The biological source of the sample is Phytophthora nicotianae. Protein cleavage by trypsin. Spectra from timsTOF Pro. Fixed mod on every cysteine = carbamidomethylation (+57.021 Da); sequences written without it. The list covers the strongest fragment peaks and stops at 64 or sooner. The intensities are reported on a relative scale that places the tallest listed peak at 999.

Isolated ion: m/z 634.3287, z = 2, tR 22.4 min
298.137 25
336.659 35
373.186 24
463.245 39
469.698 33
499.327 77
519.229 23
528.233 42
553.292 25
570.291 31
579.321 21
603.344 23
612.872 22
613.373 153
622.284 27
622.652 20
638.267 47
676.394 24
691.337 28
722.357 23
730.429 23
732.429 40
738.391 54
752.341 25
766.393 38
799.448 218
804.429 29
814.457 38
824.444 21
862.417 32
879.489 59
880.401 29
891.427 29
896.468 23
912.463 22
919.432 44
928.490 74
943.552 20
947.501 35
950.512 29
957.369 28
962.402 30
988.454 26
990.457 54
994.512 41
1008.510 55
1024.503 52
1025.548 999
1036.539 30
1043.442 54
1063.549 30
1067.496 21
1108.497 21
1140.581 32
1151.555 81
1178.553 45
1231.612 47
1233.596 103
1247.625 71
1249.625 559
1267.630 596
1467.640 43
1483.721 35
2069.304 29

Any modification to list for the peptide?
No, none.

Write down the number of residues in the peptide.
Residue count: 11.

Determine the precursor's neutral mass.
1266.643 Da; that is (m/z − 1.00728) times 2.

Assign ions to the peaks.
y5 = 499.327, y6 +N = 613.373, y7 +W = 799.448, y8 +E = 928.490, y9 +P = 1025.548, y10^2+ +N = 570.291, y9-NH3 = 1008.510, b5-NH3 = 638.267, b9-H2O = 990.457

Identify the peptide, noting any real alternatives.
QNPEWNPAALK (confidence 99%)